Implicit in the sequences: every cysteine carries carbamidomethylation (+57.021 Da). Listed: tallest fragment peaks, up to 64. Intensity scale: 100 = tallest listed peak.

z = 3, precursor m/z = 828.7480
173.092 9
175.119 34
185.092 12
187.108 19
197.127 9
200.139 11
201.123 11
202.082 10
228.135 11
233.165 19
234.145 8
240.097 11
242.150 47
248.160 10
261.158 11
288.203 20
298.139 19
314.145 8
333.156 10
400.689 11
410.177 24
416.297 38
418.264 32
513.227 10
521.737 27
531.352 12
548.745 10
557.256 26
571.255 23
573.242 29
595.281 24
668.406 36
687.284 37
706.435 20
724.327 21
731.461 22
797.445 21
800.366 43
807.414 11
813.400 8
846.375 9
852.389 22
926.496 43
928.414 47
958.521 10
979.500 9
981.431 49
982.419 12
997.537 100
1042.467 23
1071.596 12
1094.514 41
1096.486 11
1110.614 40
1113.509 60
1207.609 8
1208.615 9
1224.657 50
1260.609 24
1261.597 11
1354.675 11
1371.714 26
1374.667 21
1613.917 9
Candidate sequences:
* SNAHYNLQNAFNLAEQ[+0.9840]HLGLTK [99%]
PTMs: deamidation on Q16
Chemical formula: C109H166N32O35
Monoisotopic mass: 2483.2193 Da
Error: +1.1 ppm
Intensity explained: 59%
Bond coverage: 17 of 21
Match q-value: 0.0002
Organism: Mus musculus
Observed mass: 2483.222 Da
Residues the ladder does not order: S1-N2, A3-H4, G19-L20, T21-K22
Fragment matches:
| m/z | ion |
|---|---|
| 200.139 | int NL-CO |
| 201.123 | y_4-NH3(2+) |
| 202.082 | b_2 |
| 228.135 | int NL |
| 242.150 | int LQ |
| 248.160 | y_2 |
| 314.145 | int QNA |
| 333.156 | int NAF |
| 400.689 | b_7(2+) |
| 410.177 | b_4 |
| 418.264 | y_4 |
| 513.227 | b_9-NH3(2+) |
| 521.737 | b_9(2+) |
| 531.352 | y_5 |
| 548.745 | b_10-NH3(2+) |
| 557.256 | b_10(2+) |
| 573.242 | b_5 |
| 668.406 | y_6 |
| 687.284 | b_6 |
| 797.445 | y_7 |
| 800.366 | b_7 |
| 926.496 | y_8 |
| 928.414 | b_8 |
| 997.537 | y_9 |
| 1042.467 | b_9 |
| 1096.486 | b_10-NH3 |
| 1110.614 | y_10 |
| 1113.509 | b_10 |
| 1224.657 | y_11 |
| 1371.714 | y_12 |

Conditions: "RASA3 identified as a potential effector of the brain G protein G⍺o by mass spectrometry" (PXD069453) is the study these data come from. Sample: Mus musculus. The sample: material: whole brain lysate immunoprecipitate; treatment: control IgG IP; extract: gel plug in-gel tryptic digest. Proteolysis was carried out with trypsin. These spectra were measured on Q Exactive Plus.